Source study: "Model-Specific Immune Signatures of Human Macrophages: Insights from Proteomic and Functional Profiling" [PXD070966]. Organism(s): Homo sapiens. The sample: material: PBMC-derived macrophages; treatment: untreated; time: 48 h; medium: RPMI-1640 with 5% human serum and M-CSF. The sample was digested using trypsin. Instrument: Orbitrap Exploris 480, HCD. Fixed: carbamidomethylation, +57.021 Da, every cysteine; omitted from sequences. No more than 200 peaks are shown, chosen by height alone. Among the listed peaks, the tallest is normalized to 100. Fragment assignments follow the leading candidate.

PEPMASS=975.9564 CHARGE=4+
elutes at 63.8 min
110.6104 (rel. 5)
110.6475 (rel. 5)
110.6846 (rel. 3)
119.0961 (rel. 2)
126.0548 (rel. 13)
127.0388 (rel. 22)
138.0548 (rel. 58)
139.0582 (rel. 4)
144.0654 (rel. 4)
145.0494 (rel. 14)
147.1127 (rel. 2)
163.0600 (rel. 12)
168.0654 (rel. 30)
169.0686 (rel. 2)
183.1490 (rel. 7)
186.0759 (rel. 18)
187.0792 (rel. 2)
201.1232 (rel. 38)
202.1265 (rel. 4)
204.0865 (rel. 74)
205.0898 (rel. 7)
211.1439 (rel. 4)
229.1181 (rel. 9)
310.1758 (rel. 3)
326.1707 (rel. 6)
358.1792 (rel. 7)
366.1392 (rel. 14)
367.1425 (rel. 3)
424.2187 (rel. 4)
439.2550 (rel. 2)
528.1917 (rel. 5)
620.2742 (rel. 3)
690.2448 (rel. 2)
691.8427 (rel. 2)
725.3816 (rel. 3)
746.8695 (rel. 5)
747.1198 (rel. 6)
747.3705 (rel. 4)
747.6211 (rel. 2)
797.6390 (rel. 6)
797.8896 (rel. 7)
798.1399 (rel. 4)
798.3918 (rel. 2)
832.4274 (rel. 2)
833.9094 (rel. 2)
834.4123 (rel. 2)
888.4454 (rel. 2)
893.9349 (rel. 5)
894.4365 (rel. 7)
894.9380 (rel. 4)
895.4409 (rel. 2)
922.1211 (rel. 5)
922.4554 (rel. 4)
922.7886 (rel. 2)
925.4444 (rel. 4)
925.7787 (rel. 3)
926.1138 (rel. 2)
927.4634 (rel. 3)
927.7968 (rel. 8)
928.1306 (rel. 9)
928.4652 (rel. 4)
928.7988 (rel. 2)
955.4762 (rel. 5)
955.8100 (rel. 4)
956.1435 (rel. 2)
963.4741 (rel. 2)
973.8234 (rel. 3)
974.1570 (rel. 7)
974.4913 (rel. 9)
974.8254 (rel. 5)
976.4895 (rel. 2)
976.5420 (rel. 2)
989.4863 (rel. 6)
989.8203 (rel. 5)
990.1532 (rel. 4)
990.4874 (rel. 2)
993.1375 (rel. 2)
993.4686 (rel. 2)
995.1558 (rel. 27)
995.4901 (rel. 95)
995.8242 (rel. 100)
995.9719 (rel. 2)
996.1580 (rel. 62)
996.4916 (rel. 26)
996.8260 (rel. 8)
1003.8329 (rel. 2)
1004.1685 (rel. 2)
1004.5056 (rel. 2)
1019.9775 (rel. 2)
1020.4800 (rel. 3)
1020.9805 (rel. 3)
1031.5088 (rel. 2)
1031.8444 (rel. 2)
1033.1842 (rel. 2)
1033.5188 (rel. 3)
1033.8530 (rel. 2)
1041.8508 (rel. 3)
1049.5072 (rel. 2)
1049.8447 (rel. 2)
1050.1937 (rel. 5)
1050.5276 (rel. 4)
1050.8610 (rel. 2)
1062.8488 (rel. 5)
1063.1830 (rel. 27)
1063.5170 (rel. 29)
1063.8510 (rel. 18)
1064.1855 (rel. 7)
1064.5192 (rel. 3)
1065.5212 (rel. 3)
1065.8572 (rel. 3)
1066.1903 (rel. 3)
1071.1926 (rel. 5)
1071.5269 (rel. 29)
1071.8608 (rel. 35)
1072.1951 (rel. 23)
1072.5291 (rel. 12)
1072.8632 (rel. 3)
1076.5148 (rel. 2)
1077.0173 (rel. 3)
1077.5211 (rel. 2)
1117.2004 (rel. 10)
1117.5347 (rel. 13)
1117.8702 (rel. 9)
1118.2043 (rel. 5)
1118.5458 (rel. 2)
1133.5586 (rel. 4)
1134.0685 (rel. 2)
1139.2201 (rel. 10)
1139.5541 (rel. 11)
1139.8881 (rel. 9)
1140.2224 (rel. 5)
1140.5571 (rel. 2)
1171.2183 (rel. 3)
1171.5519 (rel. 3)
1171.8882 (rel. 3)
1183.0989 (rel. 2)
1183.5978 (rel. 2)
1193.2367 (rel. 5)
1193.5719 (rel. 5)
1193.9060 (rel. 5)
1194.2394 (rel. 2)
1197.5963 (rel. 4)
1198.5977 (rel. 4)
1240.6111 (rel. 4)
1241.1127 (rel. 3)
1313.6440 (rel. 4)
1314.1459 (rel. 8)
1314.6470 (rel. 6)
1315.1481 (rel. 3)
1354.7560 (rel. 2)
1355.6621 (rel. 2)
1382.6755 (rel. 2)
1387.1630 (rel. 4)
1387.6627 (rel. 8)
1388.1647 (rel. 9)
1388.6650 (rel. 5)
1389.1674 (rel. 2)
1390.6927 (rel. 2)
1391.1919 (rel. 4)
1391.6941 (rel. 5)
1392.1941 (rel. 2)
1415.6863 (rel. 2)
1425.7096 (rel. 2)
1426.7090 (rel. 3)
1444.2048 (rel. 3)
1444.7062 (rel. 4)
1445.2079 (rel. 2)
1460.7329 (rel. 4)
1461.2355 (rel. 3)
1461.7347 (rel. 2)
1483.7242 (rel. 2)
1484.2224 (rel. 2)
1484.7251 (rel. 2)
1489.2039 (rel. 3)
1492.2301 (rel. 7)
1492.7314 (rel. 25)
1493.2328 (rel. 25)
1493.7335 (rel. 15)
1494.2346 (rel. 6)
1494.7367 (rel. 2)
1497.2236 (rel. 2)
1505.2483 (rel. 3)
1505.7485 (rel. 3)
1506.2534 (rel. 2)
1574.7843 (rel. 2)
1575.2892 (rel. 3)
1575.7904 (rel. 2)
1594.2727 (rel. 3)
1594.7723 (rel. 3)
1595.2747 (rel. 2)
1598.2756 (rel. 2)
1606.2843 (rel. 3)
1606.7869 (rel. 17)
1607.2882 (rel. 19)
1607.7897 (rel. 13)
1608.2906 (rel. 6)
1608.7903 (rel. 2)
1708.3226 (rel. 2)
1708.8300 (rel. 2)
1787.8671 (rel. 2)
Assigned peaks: none
Peptide call: unknown